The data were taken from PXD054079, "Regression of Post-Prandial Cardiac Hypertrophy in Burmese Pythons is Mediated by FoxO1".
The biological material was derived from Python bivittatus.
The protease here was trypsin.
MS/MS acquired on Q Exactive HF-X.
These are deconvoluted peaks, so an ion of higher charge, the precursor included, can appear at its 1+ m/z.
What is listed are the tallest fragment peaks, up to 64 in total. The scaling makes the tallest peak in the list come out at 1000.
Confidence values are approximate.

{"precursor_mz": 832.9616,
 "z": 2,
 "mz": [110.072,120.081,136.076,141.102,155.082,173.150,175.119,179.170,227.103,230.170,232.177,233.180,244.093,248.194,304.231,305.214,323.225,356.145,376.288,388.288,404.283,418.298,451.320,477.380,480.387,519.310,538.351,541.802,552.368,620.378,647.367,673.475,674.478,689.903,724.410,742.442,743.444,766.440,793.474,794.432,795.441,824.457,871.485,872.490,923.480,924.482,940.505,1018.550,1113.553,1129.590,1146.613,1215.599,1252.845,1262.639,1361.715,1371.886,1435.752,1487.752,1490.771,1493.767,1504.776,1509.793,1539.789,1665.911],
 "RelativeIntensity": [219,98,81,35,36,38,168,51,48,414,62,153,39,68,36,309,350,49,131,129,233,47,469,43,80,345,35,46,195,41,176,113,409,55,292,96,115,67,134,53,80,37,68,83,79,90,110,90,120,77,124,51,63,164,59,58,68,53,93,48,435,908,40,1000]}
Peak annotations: 120.081 is imm. F; 305.214 is whole tag; 376.288 is a1; 404.283 is b1; 451.320 is y1; 519.310 is b2; 552.368 is y2; 647.367 is b3; 742.442 is y3; 766.440 is a4; 794.432 is b4; 871.485 is y4; 923.480 is b5; 924.482 is b5 iso1; 1018.550 is y5; 1113.553 is b6; 1129.590 is y6-NH3; 1146.613 is y6
Peptide call: (tmtpro)-VDQFEW(kyn)TK(tmtpro) (prob. 0.90)
Mods: a TMTpro tag on the N-terminus, oxidation to kynurenine on W6 and a TMTpro tag on K8
Precursor error: +1.2 ppm
Explained intensity: 29%
Bonds covered: 7 of 7
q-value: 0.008
Taxon: Python bivittatus
Residues the ladder does not order: none